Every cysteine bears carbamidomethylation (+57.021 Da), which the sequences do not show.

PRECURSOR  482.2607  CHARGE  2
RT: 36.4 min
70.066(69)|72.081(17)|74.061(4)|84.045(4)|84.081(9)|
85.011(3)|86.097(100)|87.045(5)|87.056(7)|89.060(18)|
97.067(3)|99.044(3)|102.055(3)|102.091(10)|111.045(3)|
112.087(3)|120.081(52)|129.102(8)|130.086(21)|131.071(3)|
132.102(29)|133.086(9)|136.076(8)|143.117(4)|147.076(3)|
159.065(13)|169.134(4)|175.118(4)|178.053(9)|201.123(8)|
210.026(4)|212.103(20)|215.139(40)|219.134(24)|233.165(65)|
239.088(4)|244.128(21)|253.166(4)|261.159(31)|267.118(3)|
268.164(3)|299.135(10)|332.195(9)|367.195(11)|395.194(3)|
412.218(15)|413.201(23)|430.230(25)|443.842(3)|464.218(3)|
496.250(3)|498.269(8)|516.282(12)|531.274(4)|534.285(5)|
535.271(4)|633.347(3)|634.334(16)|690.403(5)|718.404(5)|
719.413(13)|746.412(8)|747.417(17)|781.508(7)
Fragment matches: 132.10 -> y1, 219.13 -> y2, 430.23 -> y4, 531.27 -> y5, 261.16 -> b2, 332.20 -> b3, 534.29 -> b5, 201.12 -> y2-H2O, 412.22 -> y4-H2O, 413.20 -> y4-NH3, 516.28 -> b5-H2O, 233.17 -> a2, 212.10 -> int PN, 299.14 -> int PNS, 70.07 -> imm(P), 74.06 -> imm(T), 86.10 -> imm(L/I), 87.06 -> imm(N), 120.08 -> imm(F)
Best candidate: FLATTPNSL
Confidence: 0.99
PTMs: none | Calculated monoisotopic mass: 962.5073 Da | Cleavages seen: 6 of 8 | Protein: Fibronectin (FN1, P02751) | Position in protein: 2002-2010 | Species: Homo sapiens | Measured neutral mass: 962.507 Da | Peptide ends: one end was not made by the enzyme

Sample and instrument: Organism(s): Homo sapiens. Protein cleavage by trypsin. Method used for fragmentation: HCD.